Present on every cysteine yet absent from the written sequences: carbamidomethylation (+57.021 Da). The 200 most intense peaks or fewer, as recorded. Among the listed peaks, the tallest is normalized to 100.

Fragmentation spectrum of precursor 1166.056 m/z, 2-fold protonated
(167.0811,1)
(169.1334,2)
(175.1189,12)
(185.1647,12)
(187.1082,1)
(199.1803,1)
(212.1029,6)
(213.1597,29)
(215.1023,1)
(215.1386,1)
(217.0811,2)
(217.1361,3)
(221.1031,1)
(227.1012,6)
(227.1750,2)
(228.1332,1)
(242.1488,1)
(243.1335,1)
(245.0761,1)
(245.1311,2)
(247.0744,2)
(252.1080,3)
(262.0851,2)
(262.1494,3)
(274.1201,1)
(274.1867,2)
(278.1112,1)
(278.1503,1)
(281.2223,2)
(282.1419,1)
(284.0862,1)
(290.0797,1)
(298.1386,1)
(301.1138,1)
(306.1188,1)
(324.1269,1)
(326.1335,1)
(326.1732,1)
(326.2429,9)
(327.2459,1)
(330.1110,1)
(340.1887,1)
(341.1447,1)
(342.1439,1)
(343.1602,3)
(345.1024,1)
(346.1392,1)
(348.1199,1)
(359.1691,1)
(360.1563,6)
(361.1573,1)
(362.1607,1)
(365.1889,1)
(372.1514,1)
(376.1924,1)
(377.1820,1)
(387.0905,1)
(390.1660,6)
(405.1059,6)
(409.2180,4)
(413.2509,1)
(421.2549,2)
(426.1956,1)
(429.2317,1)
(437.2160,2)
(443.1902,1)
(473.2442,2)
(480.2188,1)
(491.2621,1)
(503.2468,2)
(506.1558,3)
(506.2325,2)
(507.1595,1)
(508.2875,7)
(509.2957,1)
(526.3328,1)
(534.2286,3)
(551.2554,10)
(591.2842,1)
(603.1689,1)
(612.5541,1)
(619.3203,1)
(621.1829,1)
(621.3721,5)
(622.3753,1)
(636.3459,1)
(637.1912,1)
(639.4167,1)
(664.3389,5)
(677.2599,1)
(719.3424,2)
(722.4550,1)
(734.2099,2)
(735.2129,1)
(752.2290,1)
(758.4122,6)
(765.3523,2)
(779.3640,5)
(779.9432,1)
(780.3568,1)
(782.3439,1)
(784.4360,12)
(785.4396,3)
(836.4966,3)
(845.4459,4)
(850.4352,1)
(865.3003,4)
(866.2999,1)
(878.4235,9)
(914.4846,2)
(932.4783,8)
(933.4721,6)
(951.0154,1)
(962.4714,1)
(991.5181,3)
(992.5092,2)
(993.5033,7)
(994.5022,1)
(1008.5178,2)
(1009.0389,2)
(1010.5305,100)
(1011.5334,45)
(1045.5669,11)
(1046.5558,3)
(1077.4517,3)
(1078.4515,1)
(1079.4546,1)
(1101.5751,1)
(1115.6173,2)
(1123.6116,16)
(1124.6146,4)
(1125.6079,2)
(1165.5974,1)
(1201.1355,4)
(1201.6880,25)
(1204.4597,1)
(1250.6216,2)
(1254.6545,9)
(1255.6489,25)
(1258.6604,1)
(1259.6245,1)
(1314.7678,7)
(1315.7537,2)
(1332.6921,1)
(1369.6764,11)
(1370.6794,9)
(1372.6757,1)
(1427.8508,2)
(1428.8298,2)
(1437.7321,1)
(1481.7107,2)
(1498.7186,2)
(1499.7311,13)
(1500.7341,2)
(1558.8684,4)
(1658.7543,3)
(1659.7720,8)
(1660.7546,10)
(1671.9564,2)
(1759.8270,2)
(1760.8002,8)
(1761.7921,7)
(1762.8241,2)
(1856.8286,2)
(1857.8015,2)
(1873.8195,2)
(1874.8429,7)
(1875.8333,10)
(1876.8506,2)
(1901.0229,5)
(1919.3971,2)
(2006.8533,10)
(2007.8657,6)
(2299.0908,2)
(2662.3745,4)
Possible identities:
- VLIMDTCEDMIPEYLSFVR, 0.99
PTMs: only the fixed ones
Theoretical neutral mass: 2330.0997 Da
Explained intensity: 53%
Observed mass: 2330.097 Da
Residues the ladder does not order: V1-L2, D5-T6, P12-E13
Annotation: 175.1189 -> y1+ | 185.1647 -> a2+ | 199.1803 -> internal LI-CO | 213.1597 -> b2+ | 217.0811 -> internal DT | 217.1361 -> internal IM-CO | 227.1012 -> internal PE | 227.1750 -> internal LI | 245.0761 -> internal ED | 245.1311 -> internal IM | 247.0744 -> internal MD | 262.0851 -> internal TC | 274.1867 -> y2+ | 290.0797 -> internal CE | 326.2429 -> b3+ | 327.2459 -> b3+ isotope | 330.1110 -> internal MDT-H2O | 340.1887 -> internal IPE | 348.1199 -> internal MDT | 360.1563 -> internal IMD | 361.1573 -> internal IMD isotope | 362.1607 -> internal IMD 2nd isotope | 390.1660 -> internal PEY | 405.1059 -> internal CED | 421.2549 -> y3+ | 473.2442 -> internal LIMD | 491.2621 -> y4-NH3+ | 503.2468 -> internal IPEY | 506.1558 -> internal DTCE | 507.1595 -> internal DTCE isotope | 508.2875 -> y4+ | 509.2957 -> y4+ isotope | 619.3203 -> y10-NH3++ | 621.3721 -> y5+ | 622.3753 -> y5+ isotope | 784.4360 -> y6+ | 785.4396 -> y6+ isotope | 992.5092 -> y8-H2O+ | 993.5033 -> y8-NH3+ | 994.5022 -> y8-NH3+ isotope | 1010.5305 -> y8+ | 1011.5334 -> y8+ isotope | 1077.4517 -> b9+ | 1078.4515 -> b9+ isotope | 1079.4546 -> b9+ 2nd isotope | 1123.6116 -> y9+ | 1124.6146 -> y9+ isotope | 1254.6545 -> y10+ | 1369.6764 -> y11+ | 1370.6794 -> y11+ isotope | 1481.7107 -> y12-NH3+ | 1498.7186 -> y12+ | 1658.7543 -> y13+ | 1856.8286 -> y15-H2O+ | 1857.8015 -> y15-NH3+ | 1874.8429 -> y15+ | 1875.8333 -> y15+ isotope | 1876.8506 -> y15+ 2nd isotope

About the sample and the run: The sample under study is from Schistosoma mansoni. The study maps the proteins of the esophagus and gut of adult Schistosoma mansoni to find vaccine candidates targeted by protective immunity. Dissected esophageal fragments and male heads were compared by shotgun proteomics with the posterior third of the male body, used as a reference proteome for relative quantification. Adult worms perfused from mice at 45 days, fixed in RNAlater, microdissected; sonicated, RapiGest denaturation, reduction/alkylation, trypsin digestion; nano-LC-MS/MS DDA on Q Exactive HF, Orbitrap Fusion (CID/HCD) or Q Exactive (geLC). Digestion protease: trypsin.